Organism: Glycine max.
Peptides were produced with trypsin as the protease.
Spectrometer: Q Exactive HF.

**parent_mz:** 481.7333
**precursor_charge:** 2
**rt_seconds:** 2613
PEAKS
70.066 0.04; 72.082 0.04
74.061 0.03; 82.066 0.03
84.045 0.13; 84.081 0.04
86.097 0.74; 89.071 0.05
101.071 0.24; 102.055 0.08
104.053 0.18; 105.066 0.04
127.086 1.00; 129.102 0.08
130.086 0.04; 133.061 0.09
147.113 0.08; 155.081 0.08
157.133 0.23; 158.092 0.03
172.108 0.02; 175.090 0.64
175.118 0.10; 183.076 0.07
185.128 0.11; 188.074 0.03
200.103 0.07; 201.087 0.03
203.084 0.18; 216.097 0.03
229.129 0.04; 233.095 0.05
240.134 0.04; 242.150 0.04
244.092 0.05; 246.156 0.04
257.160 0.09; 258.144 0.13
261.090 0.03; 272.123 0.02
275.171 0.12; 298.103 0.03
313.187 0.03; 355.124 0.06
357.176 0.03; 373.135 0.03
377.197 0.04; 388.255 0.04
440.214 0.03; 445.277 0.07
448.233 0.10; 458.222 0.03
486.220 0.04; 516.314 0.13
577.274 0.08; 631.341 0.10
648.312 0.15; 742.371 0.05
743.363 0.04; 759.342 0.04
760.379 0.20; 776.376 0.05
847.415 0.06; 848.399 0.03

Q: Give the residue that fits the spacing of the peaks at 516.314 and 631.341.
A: gap=115.027; residue=aspartate (D); residue mass=115.027

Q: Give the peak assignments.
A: y1 +K = 147.11, y2 +Q = 275.17, y3 +L = 388.26, y4 +G = 445.28, y5 +A = 516.31, y6 +D = 631.34, y7 +E = 760.38, b2 +AM = 203.08, y1-18 = 129.10, y1-17 = 130.09, y2-18 = 257.16, y2-17 = 258.14, y7-18 = 742.37, y7-17 = 743.36, a2 = 175.09, int. ME-28 = 233.10, int. LQ = 242.15, int. DAG = 244.09, int. ME = 261.09, int. DAGL = 357.18, int. EDAG = 373.14, immonium E-18 = 84.05, immonium K-17 = 84.08, immonium L/I = 86.10, immonium Q = 101.07, immonium E = 102.06, immonium M = 104.05

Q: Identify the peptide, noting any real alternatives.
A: AMEDAGLQK - near certain, 99%
Looks chimeric with: IAQAEAMAR [z=2] - y1 = 175.12, b2 = 185.13, y2 = 246.16, b3 = 313.19, y3 = 377.20, y4 = 448.23, y5 = 577.27, y6 = 648.31, y7 = 776.38